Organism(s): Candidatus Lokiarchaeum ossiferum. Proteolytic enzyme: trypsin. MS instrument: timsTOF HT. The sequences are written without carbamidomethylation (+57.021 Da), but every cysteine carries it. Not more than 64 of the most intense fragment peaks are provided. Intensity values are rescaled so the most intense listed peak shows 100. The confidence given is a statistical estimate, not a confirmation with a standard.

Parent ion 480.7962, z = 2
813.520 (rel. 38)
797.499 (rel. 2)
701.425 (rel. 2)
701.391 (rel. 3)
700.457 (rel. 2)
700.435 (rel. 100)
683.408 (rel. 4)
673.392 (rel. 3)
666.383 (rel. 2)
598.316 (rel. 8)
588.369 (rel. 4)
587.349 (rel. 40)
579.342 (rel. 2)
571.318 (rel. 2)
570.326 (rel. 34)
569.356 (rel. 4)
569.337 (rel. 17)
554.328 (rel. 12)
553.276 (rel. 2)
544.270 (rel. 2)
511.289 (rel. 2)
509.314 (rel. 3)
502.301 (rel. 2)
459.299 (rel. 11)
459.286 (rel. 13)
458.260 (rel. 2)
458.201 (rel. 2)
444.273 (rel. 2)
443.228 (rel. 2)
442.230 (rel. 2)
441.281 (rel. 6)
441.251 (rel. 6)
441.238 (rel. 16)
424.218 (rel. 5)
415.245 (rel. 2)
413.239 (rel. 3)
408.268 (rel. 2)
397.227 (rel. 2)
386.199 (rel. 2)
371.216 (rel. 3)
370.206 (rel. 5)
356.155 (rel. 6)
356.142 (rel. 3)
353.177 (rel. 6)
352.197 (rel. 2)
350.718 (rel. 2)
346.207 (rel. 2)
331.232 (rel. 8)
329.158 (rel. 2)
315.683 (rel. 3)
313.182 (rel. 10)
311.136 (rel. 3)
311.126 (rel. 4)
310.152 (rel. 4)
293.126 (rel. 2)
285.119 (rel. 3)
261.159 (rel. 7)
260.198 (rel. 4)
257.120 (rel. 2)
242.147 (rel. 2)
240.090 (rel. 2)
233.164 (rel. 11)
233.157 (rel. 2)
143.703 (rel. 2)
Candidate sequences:
- FLIQQAIK (confident, 99%)
Explained intensity: 59%; Protein's organism: Candidatus Lokiarchaeum; Observed mass: 959.578 Da; Stretches of unproven order: I7-K8
Fragment assignments:
233.164	a2+
242.147	internal IQ
260.198	y2+
261.159	b2+
331.232	y3+
350.718	y6++
370.206	internal IQQ
441.281	y4-H2O+
459.299	y4+
502.301	b4+
570.326	y5-NH3+
587.349	y5+
683.408	y6-NH3+
700.435	y6+
701.391	b6+
813.520	y7+